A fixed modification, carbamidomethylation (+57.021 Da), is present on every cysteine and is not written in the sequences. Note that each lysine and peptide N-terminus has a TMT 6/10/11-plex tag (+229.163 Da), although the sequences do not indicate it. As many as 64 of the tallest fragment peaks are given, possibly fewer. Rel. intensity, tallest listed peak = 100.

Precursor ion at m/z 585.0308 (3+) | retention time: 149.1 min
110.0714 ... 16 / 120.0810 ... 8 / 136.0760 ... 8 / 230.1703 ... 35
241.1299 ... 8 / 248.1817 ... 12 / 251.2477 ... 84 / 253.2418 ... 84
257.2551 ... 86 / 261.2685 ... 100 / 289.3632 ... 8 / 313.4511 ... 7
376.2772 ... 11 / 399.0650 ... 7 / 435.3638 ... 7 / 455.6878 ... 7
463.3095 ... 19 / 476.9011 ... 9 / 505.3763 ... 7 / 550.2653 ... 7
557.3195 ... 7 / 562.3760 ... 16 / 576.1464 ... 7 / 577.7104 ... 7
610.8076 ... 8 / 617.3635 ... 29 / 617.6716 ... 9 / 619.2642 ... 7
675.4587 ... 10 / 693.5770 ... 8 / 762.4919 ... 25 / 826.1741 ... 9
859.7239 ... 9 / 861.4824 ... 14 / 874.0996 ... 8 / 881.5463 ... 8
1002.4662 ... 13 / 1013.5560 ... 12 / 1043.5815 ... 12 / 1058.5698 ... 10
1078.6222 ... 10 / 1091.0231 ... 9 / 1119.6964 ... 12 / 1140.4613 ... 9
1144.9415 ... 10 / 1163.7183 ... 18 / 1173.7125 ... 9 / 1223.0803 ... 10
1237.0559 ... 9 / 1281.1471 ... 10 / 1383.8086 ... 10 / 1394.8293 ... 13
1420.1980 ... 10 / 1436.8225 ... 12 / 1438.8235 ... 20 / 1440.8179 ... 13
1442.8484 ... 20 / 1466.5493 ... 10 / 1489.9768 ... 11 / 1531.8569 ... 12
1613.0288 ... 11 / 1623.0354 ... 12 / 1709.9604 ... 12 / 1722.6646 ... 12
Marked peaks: 376.28 (y1 +K) | 463.31 (y2 +S) | 562.38 (y3 +V) | 675.46 (y4 +L) | 762.49 (y5 +S) | 1119.70 (y8 +PFL) | 1078.62 (b7) | 617.36 (b3-NH3) | 861.48 (b5-NH3) | 120.08 (immonium F) | 230.17 (intact tag)
Best candidate: FTRPFLSLVSK [very high]
Modified residues: only the fixed ones
Formula: C78[13C]8H139N17[15N]2O19
Theoretical neutral mass: 1752.0704 Da
Mass error: +0.1 ppm
Backbone bonds with an ion: 6 of 10
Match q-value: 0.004
Order not fixed by the main ion series: F1-R3, P4-L6

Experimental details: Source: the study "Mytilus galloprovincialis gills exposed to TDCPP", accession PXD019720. Organism of origin: Mytilus galloprovincialis. Recorded for this sample: run type: fraction series; material: gills; mixed conditions: control, solvent control (acetone) and TDCPP 10 µg/L at 7 and 28 days; extract: high pH reversed-phase peptide fraction; fraction: fraction 8. The protein sample was treated with trypsin for digestion. The peptides were measured on LTQ Orbitrap Elite.